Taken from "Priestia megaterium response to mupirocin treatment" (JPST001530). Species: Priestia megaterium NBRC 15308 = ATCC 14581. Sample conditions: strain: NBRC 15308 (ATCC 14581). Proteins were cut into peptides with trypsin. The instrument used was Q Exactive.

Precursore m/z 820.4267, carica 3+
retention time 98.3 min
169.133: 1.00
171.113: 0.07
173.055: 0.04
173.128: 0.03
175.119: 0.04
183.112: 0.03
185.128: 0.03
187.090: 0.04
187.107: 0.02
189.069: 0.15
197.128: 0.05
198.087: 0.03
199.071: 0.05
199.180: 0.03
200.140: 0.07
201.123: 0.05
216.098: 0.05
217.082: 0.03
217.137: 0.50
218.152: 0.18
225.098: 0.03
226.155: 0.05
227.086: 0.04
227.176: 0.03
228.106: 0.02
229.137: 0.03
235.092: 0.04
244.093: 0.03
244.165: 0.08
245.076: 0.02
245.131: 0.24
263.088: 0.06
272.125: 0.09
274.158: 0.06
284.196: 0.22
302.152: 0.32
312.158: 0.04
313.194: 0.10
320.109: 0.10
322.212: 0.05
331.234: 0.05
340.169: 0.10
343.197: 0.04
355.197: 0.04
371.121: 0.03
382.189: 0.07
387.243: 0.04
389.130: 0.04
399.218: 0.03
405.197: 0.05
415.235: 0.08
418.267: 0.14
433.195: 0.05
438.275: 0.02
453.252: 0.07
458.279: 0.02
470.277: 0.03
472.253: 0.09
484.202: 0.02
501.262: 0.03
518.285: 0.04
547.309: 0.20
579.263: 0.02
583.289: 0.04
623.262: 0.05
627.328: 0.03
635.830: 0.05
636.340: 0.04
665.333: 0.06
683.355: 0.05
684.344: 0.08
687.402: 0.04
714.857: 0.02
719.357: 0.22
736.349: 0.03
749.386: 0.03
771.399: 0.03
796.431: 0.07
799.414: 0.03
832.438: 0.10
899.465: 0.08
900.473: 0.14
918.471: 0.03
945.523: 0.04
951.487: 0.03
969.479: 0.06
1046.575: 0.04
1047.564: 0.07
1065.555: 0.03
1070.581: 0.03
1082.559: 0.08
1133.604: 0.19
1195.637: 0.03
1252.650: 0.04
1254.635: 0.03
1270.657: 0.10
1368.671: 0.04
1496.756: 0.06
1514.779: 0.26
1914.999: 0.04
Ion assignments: 218.15 [y(2) +AK], 331.23 [y(3) +I], 418.27 [y(4) +S], 547.31 [y(5) +E], 274.16 [y(5)^2], 719.36 [y(7) +GD], 832.44 [y(8) +I], 945.52 [y(9) +L], 1046.58 [y(10) +T], 1133.60 [y(11) +S], 1270.66 [y(12) +H], 635.83 [y(12)^2], 245.13 [b(2) +LM], 433.20 [b(4) +MG], 899.47 [b(17)^2], 200.14 [y(2)-18], 201.12 [y(2)-17], 1252.65 [y(12)-18], 627.33 [y(12)-17^2], 749.39 [y(14)-17^2], 799.41 [y(15)-18^2], 1496.76 [b(14)-18], 217.14 [a(2)], 405.20 [a(4)], 284.20 [int(GIL)], 302.15 [int(MGI)], 320.11 [int(MMG)], 382.19 [int(PFH)], 389.13 [int(GDES)], 415.24 [int(MGIL)], 683.36 [int(PFHSTL)]
Proposed sequence: LMMGILANTPFHSTLIGDESIAK
Confidence: 0.99
Mods: none
Elemental formula: C109H179N27O33S2
Calculated monoisotopic mass: 2458.2600 Da
Error: -0.7 ppm
Backbone bonds with an ion: 13 of 22
Observed mass: 2458.258 Da